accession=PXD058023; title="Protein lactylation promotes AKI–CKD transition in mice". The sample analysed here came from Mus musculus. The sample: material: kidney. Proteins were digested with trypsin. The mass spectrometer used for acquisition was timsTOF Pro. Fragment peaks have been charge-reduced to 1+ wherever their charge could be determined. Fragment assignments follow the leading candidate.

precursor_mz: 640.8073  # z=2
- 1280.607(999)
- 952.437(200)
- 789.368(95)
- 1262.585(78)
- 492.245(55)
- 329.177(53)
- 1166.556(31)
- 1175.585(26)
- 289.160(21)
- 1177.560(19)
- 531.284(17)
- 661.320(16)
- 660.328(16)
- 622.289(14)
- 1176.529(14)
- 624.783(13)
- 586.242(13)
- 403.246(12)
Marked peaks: y2 = 289.160; y4 = 531.284; y5 = 660.328; y6 = 789.368; y7 = 952.437; y8 = 1166.556; b2 = 329.177; b3 = 492.245; prec = 1280.607
Best hit: NK[+86.0368]YEEEINR
Posterior probability: 0.90
Mods: hydroxyisobutyrylation on K2
Matched intensity: 88%
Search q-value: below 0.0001
Source protein: Keratin, type II cytoskeletal 7 (Krt7, Q9DCV7)
Protein positions: 172-180
Protein's organism: Mus musculus
Observed mass: 1279.600 Da
Order taken from the database: E6-I7, N8-R9